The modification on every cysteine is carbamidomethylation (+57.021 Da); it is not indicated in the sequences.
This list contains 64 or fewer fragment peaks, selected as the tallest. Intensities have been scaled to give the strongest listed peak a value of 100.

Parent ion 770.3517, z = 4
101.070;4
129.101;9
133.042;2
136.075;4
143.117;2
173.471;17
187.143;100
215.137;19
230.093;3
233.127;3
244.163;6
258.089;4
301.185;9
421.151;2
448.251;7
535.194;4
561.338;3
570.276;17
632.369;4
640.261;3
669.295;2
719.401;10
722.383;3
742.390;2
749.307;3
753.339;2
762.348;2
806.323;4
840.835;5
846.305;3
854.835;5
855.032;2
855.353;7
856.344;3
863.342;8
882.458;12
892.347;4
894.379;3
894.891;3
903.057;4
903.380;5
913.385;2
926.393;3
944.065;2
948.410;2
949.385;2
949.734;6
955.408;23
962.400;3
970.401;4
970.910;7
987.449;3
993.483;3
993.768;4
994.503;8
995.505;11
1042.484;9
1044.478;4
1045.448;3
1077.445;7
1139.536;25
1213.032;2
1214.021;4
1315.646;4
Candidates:
- TLSAGSHAEHDGKPYCNNPCYSALFGPK (0.90)
Mods: only the fixed ones
Calculated mass: 3077.3760 Da
Error: +0.6 ppm
Intensity explained: 65%
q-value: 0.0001
Neutral mass: 3077.378 Da
Order not fixed by the main ion series: T1-L2, A4-H7, A8-H10, D11-K13, P14-N17, P27-K28
Fragment matches: 129.101 y1-H2O | 133.042 C(cam) immonium | 136.075 Y immonium | 187.143 a2 | 215.137 b2 | 230.093 internal PC-CO | 244.163 y2 | 258.089 internal PC | 301.185 y3 | 421.151 internal PYC | 448.251 y4 | 535.194 internal PYCN | 561.338 y5 | 570.276 y10^2+ | 632.369 y6 | 719.401 y7 | 882.458 y8 | 894.379 y15^2+ | 913.385 b17^2+ | 926.393 y25^3+ | 955.408 y26^3+ | 970.401 b18^2+ | 970.910 b18^2+ isotope | 1042.484 y9 | 1044.478 y18^2+ | 1139.536 y10 | 1213.032 y21^2+

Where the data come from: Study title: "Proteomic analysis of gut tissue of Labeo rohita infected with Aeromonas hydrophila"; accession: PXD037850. Sample species: Labeo rohita. Sample details: material: intestine tissue; treatment: vehicle (PBS injection); time: 48 hours post infection. The digestion used trypsin. Mass spectrometer: Orbitrap Fusion. Fragmentation method: HCD.